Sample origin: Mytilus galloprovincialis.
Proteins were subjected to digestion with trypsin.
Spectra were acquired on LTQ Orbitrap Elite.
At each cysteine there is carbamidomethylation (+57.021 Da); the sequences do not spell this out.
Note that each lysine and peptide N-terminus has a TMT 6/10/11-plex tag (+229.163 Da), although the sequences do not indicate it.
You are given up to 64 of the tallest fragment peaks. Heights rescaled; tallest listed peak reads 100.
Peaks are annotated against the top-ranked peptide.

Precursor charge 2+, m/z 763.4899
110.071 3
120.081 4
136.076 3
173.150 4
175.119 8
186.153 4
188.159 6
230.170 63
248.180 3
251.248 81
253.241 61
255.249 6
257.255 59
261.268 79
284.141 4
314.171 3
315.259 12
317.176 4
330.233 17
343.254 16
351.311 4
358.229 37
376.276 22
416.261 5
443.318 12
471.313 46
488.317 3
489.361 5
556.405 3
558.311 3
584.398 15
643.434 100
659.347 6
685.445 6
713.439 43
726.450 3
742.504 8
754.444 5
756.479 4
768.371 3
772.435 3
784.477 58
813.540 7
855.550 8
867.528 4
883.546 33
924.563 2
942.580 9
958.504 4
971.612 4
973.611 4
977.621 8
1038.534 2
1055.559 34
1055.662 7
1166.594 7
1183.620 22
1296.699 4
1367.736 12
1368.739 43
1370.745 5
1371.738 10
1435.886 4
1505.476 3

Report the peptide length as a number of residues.
The peptide is 10 residues long.

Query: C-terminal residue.
Lysine [K].

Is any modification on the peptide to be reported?
No, there is none to report.

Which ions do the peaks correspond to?
y1 +K = 376.276, y2 +I = 489.361, y4 +PG = 643.434, y5 +V = 742.504, y6 +A = 813.540, y7 +E = 942.580, y8 +I = 1055.662, b1 +Q = 358.229, b2 +I = 471.313, b3 +I = 584.398, b4 +E = 713.439, b5 +A = 784.477, b6 +V = 883.546, y7-H2O = 924.563, a1 = 330.233, a2 = 443.318, a3 = 556.405, a4 = 685.445, a5 = 756.479, a6 = 855.550, internal IEA = 314.171, cleaved tag = 230.170

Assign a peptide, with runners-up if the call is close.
{"QIIEAVPGIK": 0.99}

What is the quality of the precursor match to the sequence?
The calculated m/z equals 763.4895; accordingly, the error equals +0.5 ppm.

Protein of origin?
GMP reductase (MGAL_10B091823, A0A8B6FDS0), residues 131 to 140 (other genes whose proteins hold it: 1).